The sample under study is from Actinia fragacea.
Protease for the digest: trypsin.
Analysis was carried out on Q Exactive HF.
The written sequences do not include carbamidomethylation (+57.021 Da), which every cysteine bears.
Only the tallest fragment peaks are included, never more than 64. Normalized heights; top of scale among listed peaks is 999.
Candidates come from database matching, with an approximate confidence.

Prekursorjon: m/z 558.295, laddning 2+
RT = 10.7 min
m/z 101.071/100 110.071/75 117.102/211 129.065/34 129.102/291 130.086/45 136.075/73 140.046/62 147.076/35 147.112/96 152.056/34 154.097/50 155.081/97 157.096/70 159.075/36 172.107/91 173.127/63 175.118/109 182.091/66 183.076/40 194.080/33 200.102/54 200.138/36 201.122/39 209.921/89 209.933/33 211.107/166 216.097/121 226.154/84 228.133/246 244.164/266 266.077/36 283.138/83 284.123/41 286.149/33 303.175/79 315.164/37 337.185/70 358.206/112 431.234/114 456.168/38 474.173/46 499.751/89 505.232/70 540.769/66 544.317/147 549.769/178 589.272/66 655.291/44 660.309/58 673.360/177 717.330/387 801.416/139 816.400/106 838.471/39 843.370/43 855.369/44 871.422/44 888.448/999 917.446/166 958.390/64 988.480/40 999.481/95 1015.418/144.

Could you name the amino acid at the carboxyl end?
R, arginine.

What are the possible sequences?
1. VQSQELQQR (secure)

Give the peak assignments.
888.448 is y7, 228.133 is b2, 673.360 is y5, 211.107 is b2-17, 544.317 is y4, 801.416 is y6, 431.234 is y3, 175.118 is y1, 101.071 is imm(Q), 999.481 is y8-17, 499.751 is y8-18(2+), 303.175 is y2, 337.185 is y5(2+), 871.422 is y7-17, 315.164 is b3, 200.138 is a2, 286.149 is y2-17

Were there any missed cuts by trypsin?
No site was missed.

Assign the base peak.
m/z 888.448 is assigned as y7, that is, the last 7 residues (SQELQQR), charge 1+.

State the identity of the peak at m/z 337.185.
m/z 337.185 is identified as y5(2+), representing the last 5 residues (ELQQR), charge 2+.